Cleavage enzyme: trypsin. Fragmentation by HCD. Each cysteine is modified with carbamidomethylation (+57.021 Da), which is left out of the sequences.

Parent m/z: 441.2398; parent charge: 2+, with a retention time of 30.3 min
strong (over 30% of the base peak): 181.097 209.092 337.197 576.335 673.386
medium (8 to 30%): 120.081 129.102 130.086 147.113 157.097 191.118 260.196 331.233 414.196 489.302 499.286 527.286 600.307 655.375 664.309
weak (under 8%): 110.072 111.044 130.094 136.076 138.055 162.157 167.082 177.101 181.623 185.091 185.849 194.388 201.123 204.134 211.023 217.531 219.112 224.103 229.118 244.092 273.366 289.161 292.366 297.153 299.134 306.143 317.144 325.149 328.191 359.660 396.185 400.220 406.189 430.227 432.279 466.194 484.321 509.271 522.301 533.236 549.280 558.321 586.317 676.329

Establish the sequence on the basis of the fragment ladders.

For precursor m/z 441.2398 and charge 2+: neutral mass 880.465 Da.

y series, read from the C-terminus, starting from water plus a proton (19.018):
y1 147.113: +128.095 = K
y2 260.196: +113.083 = L/I
y3 331.233: +71.037 = A
y4 432.279: +101.046 = T
y5 489.302: +57.023 = G
y6 576.335: +87.033 = S
y7 673.386: +97.051 = P
The gap from the last y ion to the whole peptide (MH+) is 208.09, which corresponds to a gap that could be A + H

b series, read from the N-terminus, beginning at a proton (1.007):
b2 209.092: +208.085 = a gap that could be A + H
b3 306.143: +97.051 = P

The steps fix <208.085>PSGTALK, where a mass stands for residues that they leave open. Read L as L or I.

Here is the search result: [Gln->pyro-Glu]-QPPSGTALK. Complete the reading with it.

The gap of 208.085 is [Gln->pyro-Glu]-QP, calculated 208.085.
Whole peptide: calculated 880.465 Da, measured 880.465.

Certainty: very strong
Peak identities: [(129.102, "y1-H2O"), (130.086, "y1-NH3"), (147.113, "y1"), (157.097, "PS-CO internal"), (167.082, "PS-H2O internal"), (181.097, "a2"), (185.091, "PS internal"), (209.092, "b2"), (260.196, "y2"), (306.143, "b3"), (317.144, "SGTA internal"), (328.191, "y7-H2O(2+)"), (331.233, "y3"), (337.197, "y7(2+)"), (414.196, "PSGTA internal"), (432.279, "y4"), (489.302, "y5"), (533.236, "b6-H2O"), (558.321, "y6-H2O"), (576.335, "y6"), (655.375, "y7-H2O"), (673.386, "y7")]